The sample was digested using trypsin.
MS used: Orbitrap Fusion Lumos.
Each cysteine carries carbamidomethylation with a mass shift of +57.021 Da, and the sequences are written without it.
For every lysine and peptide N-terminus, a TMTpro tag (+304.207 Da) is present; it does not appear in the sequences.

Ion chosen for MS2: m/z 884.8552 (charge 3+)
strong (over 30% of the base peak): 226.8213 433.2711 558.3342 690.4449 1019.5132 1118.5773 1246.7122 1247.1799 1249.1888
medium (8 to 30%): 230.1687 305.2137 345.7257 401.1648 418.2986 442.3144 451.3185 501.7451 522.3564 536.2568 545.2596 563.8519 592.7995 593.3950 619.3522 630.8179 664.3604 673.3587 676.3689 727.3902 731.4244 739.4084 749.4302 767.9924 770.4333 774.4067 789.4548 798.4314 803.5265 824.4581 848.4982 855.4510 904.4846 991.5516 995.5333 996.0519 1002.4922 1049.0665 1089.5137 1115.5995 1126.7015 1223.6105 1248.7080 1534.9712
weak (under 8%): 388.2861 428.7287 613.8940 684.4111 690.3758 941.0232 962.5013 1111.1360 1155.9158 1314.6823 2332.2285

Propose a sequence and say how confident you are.
QWGIDDVPVIVQDKK
Certainty: 99%

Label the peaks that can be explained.
m/z 305.2137: whole tag
m/z 401.1648: internal-GIDD
m/z 433.2711: b1
m/z 442.3144: y2^2
m/z 451.3185: y1
m/z 563.8519: y4^2
m/z 619.3522: b2
m/z 676.3689: b3
m/z 767.9924: y8^2
m/z 789.4548: b4
m/z 904.4846: b5
m/z 1002.4922: b6-NH3
m/z 1019.5132: b6
m/z 1118.5773: b7
m/z 1126.7015: y4
m/z 1314.6823: b9
m/z 1534.9712: y8

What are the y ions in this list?
y1, y2, y4 and y8.

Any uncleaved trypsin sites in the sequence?
1, namely after K14.

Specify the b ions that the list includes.
b1, b2, b3, b4, b5, b6, b7 and b9.

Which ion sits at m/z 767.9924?
m/z 767.9924 is due to y8^2, that is, the last 8 residues (PVIVQDKK), charge 2+.